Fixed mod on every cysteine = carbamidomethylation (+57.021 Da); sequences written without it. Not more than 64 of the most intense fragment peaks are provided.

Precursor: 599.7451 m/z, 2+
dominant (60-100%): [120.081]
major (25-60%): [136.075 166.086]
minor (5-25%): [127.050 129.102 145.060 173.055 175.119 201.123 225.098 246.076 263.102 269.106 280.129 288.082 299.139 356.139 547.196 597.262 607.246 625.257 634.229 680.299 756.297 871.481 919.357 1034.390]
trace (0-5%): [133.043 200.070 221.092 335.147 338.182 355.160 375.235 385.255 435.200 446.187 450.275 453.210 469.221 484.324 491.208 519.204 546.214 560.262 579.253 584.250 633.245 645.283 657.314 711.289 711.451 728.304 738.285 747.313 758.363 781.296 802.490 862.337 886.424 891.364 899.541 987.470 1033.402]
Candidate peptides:
1) GDDLSHMYNF	secure, 99%
PTMs: none
Chemical formula: C52H71N13O18S
Theoretical neutral mass: 1197.4761 Da
Mass error: -0.4 ppm
Share of listed intensity explained: 68%
Bonds covered: 7 of 9
Observed mass: 1197.476 Da
Termini: one end was not made by the enzyme
Annotation:
- 166.086: y1
- 280.129: y2
- 711.289: y5
- 173.055: b2
- 288.082: b3
- 625.257: b6
- 756.297: b7
- 919.357: b8
- 1033.402: b9
- 263.102: y2-NH3
- 781.296: y6-NH3
- 607.246: b6-H2O
- 738.285: b7-H2O
- 145.060: a2
- 597.262: a6
- 728.304: a7
- 891.364: a8
- 201.123: internal LS
- 225.098: internal SH
- 269.106: internal HM
- 338.182: internal LSH
- 356.139: internal SHM
- 453.210: internal DLSH
- 469.221: internal LSHM
- 519.204: internal SHMY
- 546.214: internal HMYN
- 120.081: imm. F
- 136.075: imm. Y

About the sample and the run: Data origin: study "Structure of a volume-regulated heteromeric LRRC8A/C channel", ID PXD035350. The study's record names Homo sapiens and Mus musculus. The proteins were cleaved with trypsin. The spectra were recorded on Orbitrap Exploris 480.